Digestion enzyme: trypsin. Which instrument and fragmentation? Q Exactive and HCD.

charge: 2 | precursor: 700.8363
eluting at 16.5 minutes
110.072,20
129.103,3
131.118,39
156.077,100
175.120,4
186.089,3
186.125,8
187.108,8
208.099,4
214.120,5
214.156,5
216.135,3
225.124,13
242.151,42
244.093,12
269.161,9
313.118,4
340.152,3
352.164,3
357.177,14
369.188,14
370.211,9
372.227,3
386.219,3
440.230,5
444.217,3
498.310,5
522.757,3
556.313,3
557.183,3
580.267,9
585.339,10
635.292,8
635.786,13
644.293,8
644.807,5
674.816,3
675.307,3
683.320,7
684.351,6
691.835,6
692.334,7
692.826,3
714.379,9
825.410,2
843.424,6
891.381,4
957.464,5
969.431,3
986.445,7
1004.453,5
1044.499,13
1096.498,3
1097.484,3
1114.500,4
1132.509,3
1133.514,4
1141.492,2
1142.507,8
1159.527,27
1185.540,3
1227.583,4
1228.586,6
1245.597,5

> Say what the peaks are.
156.077 (y1), 242.151 (b2), 1159.527 (y10), 110.072 (imm(H)), 357.177 (b3), 225.124 (b2-NH3), 635.786 (y11-NH3++), 1044.499 (y9), 244.093 (internal QD), 585.339 (y5), 714.379 (y6), 370.211 (y3), 580.267 (y10++), 269.161 (y2), 644.293 (y11++), 635.292 (y11-H2O++), 1142.507 (y10-NH3), 692.334 (p-NH3++), 1228.586 (b11-NH3), 843.424 (y7), 691.835 (p-H2O++), 957.464 (y8), 214.156 (a2), 1245.597 (b11), 498.310 (y4), 1227.583 (b11-H2O), 1133.514 (b10 iso1), 1114.500 (b10-H2O), 522.757 (y9++), 216.135 (internal SK), 1132.509 (b10), 340.152 (b3-NH3), 444.217 (b4), 825.410 (y7-H2O)

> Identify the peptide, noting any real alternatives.
LQDSNEESKTIH, 0.99

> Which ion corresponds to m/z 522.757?
m/z 522.757 is y9++: the last 9 residues (SNEESKTIH), charge 2+.

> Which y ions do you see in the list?
y1, y2, y3, y4, y5, y6, y7, y8, y9, y10 and y11.